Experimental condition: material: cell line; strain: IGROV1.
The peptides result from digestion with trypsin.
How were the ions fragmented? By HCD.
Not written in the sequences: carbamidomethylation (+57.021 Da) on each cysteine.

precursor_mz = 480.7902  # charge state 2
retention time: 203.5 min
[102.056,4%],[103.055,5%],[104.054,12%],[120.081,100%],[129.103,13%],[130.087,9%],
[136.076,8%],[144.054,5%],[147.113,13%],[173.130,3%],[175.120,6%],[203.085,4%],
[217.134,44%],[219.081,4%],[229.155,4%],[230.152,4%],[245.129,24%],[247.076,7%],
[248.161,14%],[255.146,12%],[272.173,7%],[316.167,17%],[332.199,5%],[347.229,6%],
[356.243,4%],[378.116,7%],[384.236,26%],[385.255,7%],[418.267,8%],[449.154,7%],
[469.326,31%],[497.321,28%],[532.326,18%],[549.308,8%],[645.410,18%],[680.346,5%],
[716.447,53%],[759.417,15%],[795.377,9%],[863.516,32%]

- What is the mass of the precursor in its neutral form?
  M = (m/z − 1.00728) × 2 = 959.566 Da.

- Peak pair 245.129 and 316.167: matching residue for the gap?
  The peaks are 71.038 apart, matching alanine (A) with residue mass 71.037.

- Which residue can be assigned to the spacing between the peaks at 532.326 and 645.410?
  The two peaks differ by 113.084; this matches leucine or isoleucine (L/I), residue mass 113.084.

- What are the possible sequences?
  PFALFLPR
Confidence: near certain, 99%

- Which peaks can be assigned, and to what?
  120.081: F immonium; 175.120: y1; 217.134: a2; 245.129: b2; 255.146: y2-NH3; 272.173: y2; 316.167: b3; 332.199: int FAL; 385.255: y3; 532.326: y4; 645.410: y5; 716.447: y6; 863.516: y7
Apparently also in the isolation window: RLNIFDMMAVTK (3+), giving 147.113: y1; 248.161: y2; 347.229: y3; 384.236: b3; 418.267: y4; 497.321: b4; 549.308: y5; 680.346: y6; 759.417: b6; 795.377: y7